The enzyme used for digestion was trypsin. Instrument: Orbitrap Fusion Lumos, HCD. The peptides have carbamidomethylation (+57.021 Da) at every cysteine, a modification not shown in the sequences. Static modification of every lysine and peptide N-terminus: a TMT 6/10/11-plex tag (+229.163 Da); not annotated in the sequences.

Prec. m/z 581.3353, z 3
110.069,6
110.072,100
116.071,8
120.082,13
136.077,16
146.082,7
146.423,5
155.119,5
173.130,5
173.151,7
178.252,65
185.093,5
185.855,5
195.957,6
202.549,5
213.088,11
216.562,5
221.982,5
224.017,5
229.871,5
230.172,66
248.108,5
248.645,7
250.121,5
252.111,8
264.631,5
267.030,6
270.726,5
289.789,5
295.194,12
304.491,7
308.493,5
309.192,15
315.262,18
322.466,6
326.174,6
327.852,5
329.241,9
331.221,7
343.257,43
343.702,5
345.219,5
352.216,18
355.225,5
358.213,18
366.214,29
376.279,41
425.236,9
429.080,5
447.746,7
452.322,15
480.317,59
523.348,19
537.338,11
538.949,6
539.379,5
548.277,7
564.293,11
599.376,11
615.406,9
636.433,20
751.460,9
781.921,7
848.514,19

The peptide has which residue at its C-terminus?
K = lysine.

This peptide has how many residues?
A total of 10 residues.

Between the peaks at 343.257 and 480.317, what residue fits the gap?
The match is histidine (H): gap 137.060, residue mass 137.059.

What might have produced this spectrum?
IHHNYPDLFK (0.99)

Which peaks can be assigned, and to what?
Imm-H = 110.07 | Imm-F = 120.08 | Imm-Y = 136.08 | int(PD-CO) = 185.09 | int(PD) = 213.09 | cleaved tag = 230.17 | int(HN) = 252.11 | b3^2 = 309.19 | a1 = 315.26 | int(PDL) = 326.17 | b1 = 343.26 | b4^2 = 366.21 | y1 = 376.28 | b5^2 = 447.75 | a2 = 452.32 | b2 = 480.32 | y2 = 523.35 | y3 = 636.43 | y4 = 751.46 | y5 = 848.51